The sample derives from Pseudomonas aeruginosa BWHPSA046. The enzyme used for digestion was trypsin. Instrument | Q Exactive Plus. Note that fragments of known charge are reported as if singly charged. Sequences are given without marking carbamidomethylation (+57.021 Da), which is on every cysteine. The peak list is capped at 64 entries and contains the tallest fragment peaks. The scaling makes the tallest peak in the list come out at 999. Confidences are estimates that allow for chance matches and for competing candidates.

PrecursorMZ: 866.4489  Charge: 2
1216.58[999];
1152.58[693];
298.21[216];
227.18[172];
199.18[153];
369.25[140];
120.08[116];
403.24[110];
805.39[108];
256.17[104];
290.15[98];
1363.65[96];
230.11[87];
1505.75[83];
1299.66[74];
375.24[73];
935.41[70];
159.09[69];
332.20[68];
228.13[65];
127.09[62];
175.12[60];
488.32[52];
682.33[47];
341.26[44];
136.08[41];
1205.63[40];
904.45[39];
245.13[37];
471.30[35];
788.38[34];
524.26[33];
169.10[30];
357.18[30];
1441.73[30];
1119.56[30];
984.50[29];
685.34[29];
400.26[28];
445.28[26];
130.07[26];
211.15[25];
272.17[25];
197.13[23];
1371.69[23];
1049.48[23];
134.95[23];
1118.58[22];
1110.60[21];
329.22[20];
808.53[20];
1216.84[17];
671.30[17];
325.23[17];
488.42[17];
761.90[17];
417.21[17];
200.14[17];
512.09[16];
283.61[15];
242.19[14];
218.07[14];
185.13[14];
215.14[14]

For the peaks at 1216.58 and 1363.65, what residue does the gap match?
Peak-to-peak difference 147.07; matches phenylalanine (F), residue mass 147.07.

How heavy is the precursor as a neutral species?
Take the m/z, subtract 1.00728, multiply what remains by 2, and you get 1730.883 Da.

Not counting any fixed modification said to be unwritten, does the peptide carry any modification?
Yes. Modification(s): oxidation on M9.

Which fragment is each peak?
175.12 = y1 +R, 524.26 = y3 +WY, 788.38 = y5 +TY, 935.41 = y6 +M[Oxidation], 1216.58 = y9 +PAI, 1363.65 = y10 +F, 682.33 = y10^2, 1505.75 = y12 +AA, 227.18 = b2 +LL, 298.21 = b3 +A, 369.25 = b4 +A, 1152.58 = y9-CH4SO, 1299.66 = y10-CH4SO, 1441.73 = y12-CH4SO, 199.18 = a2, 341.26 = a4, 169.10 = int(PA), 245.13 = int(FP), 256.17 = int(LAA), 290.15 = int(AAF), 403.24 = int(LAAF), 120.08 = immonium F, 136.08 = immonium Y, 159.09 = immonium W

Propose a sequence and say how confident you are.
{"LLAAFPAIM[Oxidation]TYWYR": "very high"}

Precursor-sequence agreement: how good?
Calculated m/z 866.4500 implies an error of -1.3 ppm.

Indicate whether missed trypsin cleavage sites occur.
No missed sites.

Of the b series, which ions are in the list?
b2, b3 and b4.

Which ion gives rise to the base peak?
The peak at m/z 1216.58 is the ion y9, which here means the last 9 residues (PAIMTYWYR), charge 1+.